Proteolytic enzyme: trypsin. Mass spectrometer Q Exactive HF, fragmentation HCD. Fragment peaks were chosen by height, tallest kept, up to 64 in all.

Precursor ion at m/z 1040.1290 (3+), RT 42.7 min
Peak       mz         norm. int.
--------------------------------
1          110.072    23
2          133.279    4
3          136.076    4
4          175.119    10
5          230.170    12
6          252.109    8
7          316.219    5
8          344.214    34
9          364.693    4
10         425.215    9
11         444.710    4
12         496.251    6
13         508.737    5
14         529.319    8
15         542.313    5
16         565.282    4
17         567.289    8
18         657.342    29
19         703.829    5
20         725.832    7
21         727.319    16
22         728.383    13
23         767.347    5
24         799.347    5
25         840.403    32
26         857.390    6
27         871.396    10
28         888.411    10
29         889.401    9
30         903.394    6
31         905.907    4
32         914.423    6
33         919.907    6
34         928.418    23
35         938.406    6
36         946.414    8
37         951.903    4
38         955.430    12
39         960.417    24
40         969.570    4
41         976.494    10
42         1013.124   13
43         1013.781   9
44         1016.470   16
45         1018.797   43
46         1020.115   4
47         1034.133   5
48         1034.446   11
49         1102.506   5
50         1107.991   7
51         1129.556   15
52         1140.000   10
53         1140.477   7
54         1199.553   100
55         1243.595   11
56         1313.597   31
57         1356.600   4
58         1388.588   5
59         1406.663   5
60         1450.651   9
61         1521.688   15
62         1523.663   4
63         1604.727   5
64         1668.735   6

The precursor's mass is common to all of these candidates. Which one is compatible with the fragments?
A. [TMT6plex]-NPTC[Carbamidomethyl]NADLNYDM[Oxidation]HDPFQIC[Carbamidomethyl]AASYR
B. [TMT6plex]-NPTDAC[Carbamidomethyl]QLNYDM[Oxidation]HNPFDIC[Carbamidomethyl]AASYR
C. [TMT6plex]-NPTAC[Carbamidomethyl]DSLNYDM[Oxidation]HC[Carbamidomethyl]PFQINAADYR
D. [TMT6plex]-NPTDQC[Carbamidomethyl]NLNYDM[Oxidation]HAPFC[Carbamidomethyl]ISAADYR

B, which is [TMT6plex]-NPTDAC[Carbamidomethyl]QLNYDM[Oxidation]HNPFDIC[Carbamidomethyl]AASYR. How many b and y ions does each candidate match? 9 for A, 27 for B, 4 for C and 8 for D.

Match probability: 99%
Fragment matches:
mz,ion
110.072,immonium H
136.076,immonium Y
175.119,y_1
230.170,cleaved tag
252.109,internal-HN
316.219,a_1
344.214,b_1
425.215,y_3
496.251,y_4
542.313,b_3
567.289,y_5
657.342,b_4
725.832,y_12(2+)
727.319,y_6
728.383,b_5
767.347,y_13-CH4SO(2+)
799.347,y_13(2+)
840.403,y_7
888.411,b_6
903.394,b_13(2+)
951.903,b_14-NH3(2+)
955.430,y_8
960.417,b_14(2+)
1016.470,b_7
1018.797,precursor-CH4SO(3+)
1034.133,precursor-H2O(3+)
1034.446,precursor-NH3(3+)
1102.506,y_9
1129.556,b_8
1140.000,b_17(2+)
1199.553,y_10
1243.595,b_9
1313.597,y_11
1406.663,b_10
1450.651,y_12
1521.688,b_11
1604.727,b_12-CH4SO
1668.735,b_12